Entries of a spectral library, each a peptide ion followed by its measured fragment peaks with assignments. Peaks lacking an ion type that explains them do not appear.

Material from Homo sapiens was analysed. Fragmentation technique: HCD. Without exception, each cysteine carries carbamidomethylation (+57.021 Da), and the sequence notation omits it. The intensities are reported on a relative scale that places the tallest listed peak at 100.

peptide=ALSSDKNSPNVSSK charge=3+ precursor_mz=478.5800
129.102 = 27 [y(1)-18]
130.086 = 3 [y(1)-17]
147.076 = 2 [SS-28 internal]
147.113 = 7 [y(1)]
157.060 = 2 [SS-18 internal]
157.133 = 97 [a(2)]
175.071 = 4 [SS internal]
185.128 = 29 [b(2)]
201.123 = 3 [LS internal]
212.103 = 5 [PN internal]
216.134 = 4 [y(2)-18]
234.145 = 12 [y(2)]
244.129 = 8 [DK internal]
272.161 = 2 [b(3)]
311.170 = 3 [PNV internal]
316.174 = 7 [y(6)^2+]
321.176 = 27 [y(3)]
398.200 = 2 [SPNV internal]
418.193 = 3 [SSDK internal]
420.244 = 7 [y(4)]
472.577 = 2 [p-18^3+]
480.758 = 10 [y(9)^2+]
529.760 = 1 [y(10)-17^2+]
534.289 = 7 [y(5)]
538.274 = 9 [y(10)^2+]
572.783 = 5 [y(11)-18^2+]
573.276 = 3 [y(11)-17^2+]
581.790 = 13 [y(11)^2+]
616.301 = 17 [y(12)-18^2+]
616.795 = 21 [y(12)-17^2+]
625.304 = 100 [y(12)^2+]
631.341 = 35 [y(6)]
672.839 = 3 [y(13)-18^2+]
681.842 = 5 [y(13)^2+]
700.354 = 3 [y(7)-18]
716.349 = 1 [b(7)]
718.372 = 21 [y(7)]
814.396 = 4 [y(8)-18]
815.387 = 4 [y(8)-17]
832.415 = 29 [y(8)]
960.499 = 1 [y(9)]
961.507 = 2 [y(9) M+1]
1075.535 = 5 [y(10)]
ID confidence: high

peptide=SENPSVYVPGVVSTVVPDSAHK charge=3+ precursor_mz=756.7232
147.113 = 9 [y(1)]
155.082 = 9 [PG internal]
173.129 = 9 [TV-28 internal]
189.087 = 22 [a(2)]
201.123 = 8 [TV internal]
212.104 = 8 [NP internal]
217.082 = 44 [b(2)]
254.150 = 11 [VPG internal]
263.138 = 8 [VY internal]
284.167 = 8 [y(2)]
331.123 = 12 [b(3)]
353.219 = 26 [VPGV internal]
377.192 = 6 [y(7)^2+]
442.240 = 9 [y(4)]
447.222 = 13 [PSVY internal]
508.214 = 7 [PDSAH internal]
546.294 = 13 [PSVYV internal]
654.319 = 100 [y(6)]
696.870 = 47 [y(14)^2+]
753.391 = 51 [y(7)]
852.455 = 13 [y(8)]
859.382 = 8 [b(8)-17]
876.415 = 10 [b(8)]
953.501 = 21 [y(9)]
1040.536 = 41 [y(10)]
1139.604 = 9 [y(11)]
1392.756 = 59 [y(14)]
ID confidence: high

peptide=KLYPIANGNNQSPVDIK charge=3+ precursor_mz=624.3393
101.107 = 6 [a(1)]
129.103 = 70 [y(1)-18]
130.086 = 27 [y(1)-17]
136.076 = 9 [immonium Y]
147.113 = 34 [y(1)]
183.150 = 7 [PI-28 internal]
211.145 = 10 [PI internal]
242.186 = 21 [b(2)]
243.108 = 7 [NQ internal]
260.198 = 91 [y(2)]
282.181 = 13 [PIA internal]
286.176 = 6 [y(5)^2+]
312.156 = 42 [PVD internal]
375.223 = 33 [y(3)]
377.255 = 6 [a(3)]
387.239 = 26 [b(3)-18]
396.223 = 9 [PIAN internal]
399.188 = 25 [SPVD internal]
405.250 = 58 [b(3)]
502.301 = 12 [b(4)]
534.784 = 7 [b(10)-17^2+]
571.345 = 100 [y(5)]
615.389 = 37 [b(5)]
658.378 = 77 [y(6)]
686.426 = 35 [b(6)]
769.409 = 20 [y(7)-17]
786.437 = 6 [y(7)]
857.495 = 8 [b(8)]
971.524 = 10 [b(9)]
1282.646 = 6 [b(12)-18]
ID confidence: high